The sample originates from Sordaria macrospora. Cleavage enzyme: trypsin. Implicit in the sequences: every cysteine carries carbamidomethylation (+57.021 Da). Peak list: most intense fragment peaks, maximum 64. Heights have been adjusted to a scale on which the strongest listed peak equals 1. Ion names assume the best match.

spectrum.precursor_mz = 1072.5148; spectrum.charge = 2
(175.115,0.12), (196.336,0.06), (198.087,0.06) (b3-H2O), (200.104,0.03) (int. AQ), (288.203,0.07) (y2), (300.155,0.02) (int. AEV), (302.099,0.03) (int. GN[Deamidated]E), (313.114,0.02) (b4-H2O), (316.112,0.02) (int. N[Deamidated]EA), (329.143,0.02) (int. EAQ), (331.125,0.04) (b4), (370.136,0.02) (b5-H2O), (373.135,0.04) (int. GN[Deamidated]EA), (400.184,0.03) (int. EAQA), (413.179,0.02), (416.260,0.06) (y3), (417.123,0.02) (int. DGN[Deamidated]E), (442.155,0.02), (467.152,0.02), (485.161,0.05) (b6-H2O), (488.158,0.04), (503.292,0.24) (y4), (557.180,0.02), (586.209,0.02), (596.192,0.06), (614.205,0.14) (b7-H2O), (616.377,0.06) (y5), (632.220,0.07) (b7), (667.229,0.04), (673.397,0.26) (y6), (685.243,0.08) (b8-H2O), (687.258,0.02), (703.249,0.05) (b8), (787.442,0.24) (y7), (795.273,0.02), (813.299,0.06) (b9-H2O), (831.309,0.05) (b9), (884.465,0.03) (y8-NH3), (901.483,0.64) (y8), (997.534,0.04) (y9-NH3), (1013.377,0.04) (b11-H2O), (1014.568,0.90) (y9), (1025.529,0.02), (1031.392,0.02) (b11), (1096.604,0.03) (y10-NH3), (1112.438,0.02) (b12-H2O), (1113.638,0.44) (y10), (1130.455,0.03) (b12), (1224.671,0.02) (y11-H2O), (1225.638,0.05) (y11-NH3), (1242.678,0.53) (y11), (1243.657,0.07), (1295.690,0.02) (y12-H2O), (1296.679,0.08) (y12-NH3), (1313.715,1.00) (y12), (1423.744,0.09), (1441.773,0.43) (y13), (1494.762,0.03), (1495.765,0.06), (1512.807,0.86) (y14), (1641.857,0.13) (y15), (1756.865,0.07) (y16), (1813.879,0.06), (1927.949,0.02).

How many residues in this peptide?
Residue count: 21.

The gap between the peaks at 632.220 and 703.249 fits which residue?
Gap: 71.029 | Match: alanine (A) | Residue mass: 71.037

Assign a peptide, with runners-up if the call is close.
GSADGN[Deamidated]EAQAEVLNNGLSQIR (confident, 99%)

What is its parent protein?
Pyrroloquinoline quinone-dependent pyranose dehydrogenase beta-propeller domain-containing protein (SMACR_09305, A0A8S8ZWW0), residues 168 to 188.

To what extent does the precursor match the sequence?
Theory gives m/z 1072.5144; the error is then +0.4 ppm.